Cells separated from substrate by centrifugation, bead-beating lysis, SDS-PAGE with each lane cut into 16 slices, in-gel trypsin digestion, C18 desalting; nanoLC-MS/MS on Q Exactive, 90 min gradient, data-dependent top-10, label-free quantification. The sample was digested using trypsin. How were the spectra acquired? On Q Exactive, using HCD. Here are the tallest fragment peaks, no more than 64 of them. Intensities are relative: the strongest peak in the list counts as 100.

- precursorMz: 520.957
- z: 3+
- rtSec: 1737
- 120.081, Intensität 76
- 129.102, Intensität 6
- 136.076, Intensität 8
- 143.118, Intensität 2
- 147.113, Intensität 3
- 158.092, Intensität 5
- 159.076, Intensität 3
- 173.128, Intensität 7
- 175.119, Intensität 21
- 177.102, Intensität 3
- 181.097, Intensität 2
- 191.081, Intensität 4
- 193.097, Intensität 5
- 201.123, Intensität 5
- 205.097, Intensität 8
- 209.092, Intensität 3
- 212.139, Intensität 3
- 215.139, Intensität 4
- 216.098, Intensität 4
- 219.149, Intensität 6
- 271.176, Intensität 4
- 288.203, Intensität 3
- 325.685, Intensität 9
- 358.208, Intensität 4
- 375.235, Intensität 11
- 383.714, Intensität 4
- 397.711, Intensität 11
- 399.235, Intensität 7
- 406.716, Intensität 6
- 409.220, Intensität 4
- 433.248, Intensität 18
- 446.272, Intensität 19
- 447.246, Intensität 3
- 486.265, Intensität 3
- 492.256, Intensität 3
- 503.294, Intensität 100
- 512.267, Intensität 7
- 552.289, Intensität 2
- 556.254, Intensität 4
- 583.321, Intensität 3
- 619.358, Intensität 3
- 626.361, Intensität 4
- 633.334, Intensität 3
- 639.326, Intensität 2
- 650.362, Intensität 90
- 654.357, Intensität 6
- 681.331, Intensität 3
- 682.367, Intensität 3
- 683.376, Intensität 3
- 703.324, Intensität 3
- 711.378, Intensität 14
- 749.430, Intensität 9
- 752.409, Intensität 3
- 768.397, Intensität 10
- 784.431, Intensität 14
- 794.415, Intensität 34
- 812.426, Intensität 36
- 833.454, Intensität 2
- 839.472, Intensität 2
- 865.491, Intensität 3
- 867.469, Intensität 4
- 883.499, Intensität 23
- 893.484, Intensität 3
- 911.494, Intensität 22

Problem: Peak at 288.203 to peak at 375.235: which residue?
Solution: They sit 87.032 apart, and that matches serine (S) (residue mass 87.032).

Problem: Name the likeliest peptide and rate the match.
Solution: LERPSAGTVFGASLR
Posterior probability: 99%
Other candidates: none

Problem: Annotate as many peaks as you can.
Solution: 175.119 [y1], 288.203 [y2], 375.235 [y3], 446.272 [y4], 503.294 [y5], 650.362 [y6], 325.685 [y6(2+)], 749.430 [y7], 399.235 [b3], 583.321 [b5], 654.357 [b6], 711.378 [b7], 812.426 [b8], 406.716 [b8(2+)], 911.494 [b9], 158.092 [y1-NH3], 271.176 [y2-NH3], 358.208 [y3-NH3], 486.265 [y5-NH3], 633.334 [y6-NH3], 833.454 [y8-NH3], 794.415 [b8-H2O], 397.711 [b8-H2O(2+)], 893.484 [b9-H2O], 447.246 [b9-H2O(2+)], 215.139 [a2], 626.361 [a6], 784.431 [a8], 883.499 [a9], 159.076 [internal SA], 173.128 [internal TV-CO], 177.102 [internal FG-CO], 201.123 [internal TV], 205.097 [internal FG], 216.098 [internal SAG], 120.081 [imm. F]

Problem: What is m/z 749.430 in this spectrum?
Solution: The peak at m/z 749.430 comes from y7, that is, the last 7 residues (VFGASLR), charge 1+.

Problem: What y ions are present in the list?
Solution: y1, y2, y3, y4, y5, y6 and y7.